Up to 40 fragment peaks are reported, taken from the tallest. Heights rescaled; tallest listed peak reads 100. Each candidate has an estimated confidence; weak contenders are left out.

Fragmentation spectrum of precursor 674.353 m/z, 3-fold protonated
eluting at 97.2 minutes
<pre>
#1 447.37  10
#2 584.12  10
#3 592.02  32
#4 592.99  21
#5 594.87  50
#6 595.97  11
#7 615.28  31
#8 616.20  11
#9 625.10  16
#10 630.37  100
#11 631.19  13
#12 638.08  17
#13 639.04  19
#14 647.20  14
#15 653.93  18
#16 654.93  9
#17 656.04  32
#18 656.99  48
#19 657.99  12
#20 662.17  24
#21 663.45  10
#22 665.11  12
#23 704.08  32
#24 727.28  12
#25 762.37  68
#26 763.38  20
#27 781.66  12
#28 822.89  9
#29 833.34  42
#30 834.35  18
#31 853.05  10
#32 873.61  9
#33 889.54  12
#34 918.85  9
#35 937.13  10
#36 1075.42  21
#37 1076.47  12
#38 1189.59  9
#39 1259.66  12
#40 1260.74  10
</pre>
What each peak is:
* 615.28 = y5
* 762.37 = y6 +F
* 833.34 = y7 +A
* 647.20 = b6
* 889.54 = b8 +LE
* 1075.42 = b10 +AD
* 594.87 = b11^2 +L
* 1259.66 = b12 +A
* 630.37 = b12^2
* 704.08 = b13^2 +F
* 873.61 = b16^2 +PEL
* 616.20 = y5 isotope
* 763.38 = y6 isotope
* 834.35 = y7 isotope
* 1076.47 = b10 isotope
* 1260.74 = b12 isotope
Peptide matches:
1) FGIESLLEADLAFPELEK, secure, 99%
Modifications: none
Elemental formula: C94H145N19O30
Bond coverage: 7 of 17

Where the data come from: Digestion was done with trypsin. The peptide ions were fragmented by CID. The fragment scans are low resolution (about ±0.5 m/z).